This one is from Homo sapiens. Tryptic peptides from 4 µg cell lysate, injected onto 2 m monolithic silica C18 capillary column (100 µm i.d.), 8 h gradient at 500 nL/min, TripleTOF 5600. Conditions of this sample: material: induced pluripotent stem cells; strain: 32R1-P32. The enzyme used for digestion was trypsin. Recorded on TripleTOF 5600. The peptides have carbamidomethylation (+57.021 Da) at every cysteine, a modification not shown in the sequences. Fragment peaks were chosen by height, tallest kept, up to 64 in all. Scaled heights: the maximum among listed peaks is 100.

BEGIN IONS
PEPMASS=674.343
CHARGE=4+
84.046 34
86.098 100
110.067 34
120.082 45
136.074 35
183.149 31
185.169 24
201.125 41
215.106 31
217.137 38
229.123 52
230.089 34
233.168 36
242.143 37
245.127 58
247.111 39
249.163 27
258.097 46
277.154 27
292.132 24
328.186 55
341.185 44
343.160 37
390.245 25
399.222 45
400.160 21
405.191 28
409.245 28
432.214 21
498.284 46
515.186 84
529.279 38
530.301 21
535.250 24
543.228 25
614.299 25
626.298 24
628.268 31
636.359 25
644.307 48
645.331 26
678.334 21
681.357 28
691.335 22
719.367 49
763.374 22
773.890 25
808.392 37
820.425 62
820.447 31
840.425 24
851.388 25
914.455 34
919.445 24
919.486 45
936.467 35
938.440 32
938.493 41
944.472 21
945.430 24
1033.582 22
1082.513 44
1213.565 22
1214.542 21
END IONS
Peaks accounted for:
86.098  L/I immonium
136.074  Y immonium
249.163  a2
277.154  b2
390.245  b3
515.186  int PCEQ
535.250  y4
628.268  int PCEQL
645.331  y11(2+)
681.357  b5
719.367  y6
773.890  y13(2+)
820.425  y7
919.486  y8
938.440  b7
Putative peptide: YLLQYQEPIPCEQLVTALCDIK [0.90]
Chemical formula: C121H192N28O37S2; Share of listed intensity explained: 28%; Taxon: Homo sapiens; Order not shown by the fragments: Y1-L2, Q4-Y5, Q6-E7, P8-I9, P10-C11, E12-L14, A17-L18, C19-K22